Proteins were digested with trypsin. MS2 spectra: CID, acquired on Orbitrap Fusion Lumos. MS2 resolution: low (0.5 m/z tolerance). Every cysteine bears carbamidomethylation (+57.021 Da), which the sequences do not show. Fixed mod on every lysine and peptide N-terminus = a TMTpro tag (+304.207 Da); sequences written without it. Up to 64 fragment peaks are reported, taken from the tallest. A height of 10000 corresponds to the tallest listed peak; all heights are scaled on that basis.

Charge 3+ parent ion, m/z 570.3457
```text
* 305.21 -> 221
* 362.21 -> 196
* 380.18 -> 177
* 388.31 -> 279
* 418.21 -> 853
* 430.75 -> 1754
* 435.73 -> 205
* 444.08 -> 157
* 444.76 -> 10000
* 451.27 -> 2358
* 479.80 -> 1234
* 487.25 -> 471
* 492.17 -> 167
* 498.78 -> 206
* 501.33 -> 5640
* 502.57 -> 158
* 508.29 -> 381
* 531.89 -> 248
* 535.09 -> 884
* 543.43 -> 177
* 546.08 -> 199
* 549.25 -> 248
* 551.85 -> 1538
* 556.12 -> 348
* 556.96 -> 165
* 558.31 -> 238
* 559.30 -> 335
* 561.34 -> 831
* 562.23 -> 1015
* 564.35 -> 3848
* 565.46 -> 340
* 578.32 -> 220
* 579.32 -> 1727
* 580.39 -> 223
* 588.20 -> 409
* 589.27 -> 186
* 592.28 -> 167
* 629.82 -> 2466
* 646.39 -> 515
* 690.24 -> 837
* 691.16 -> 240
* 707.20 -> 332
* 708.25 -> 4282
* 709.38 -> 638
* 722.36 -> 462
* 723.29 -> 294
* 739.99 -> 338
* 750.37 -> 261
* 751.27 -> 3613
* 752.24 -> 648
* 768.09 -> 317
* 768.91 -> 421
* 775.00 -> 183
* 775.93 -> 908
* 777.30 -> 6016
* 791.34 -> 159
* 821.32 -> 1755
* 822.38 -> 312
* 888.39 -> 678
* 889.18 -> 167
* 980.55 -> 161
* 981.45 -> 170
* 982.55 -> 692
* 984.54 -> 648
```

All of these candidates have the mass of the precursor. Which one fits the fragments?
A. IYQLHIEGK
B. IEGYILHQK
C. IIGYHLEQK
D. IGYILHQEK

(C)
The matched b and y ions number 11 for A, 6 for B, 15 for C and 10 for D.

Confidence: very strong
Peak identities: 418.21 b1, 444.76 b5++, 451.27 y1, 479.80 y5++, 501.33 b6++, 561.34 y6++ or y2-H2O, 562.23 y2-NH3, 564.35 parent-H2O+++, 579.32 y2, 580.39 y2 iso1, 588.20 b3, 589.27 b3 iso1, 629.82 b8++, 646.39 y8++, 690.24 y3-H2O, 691.16 y3-H2O iso1, 708.25 y3, 709.38 y3 iso1, 751.27 b4, 752.24 b4 iso1, 821.32 y4, 822.38 y4 iso1, 888.39 b5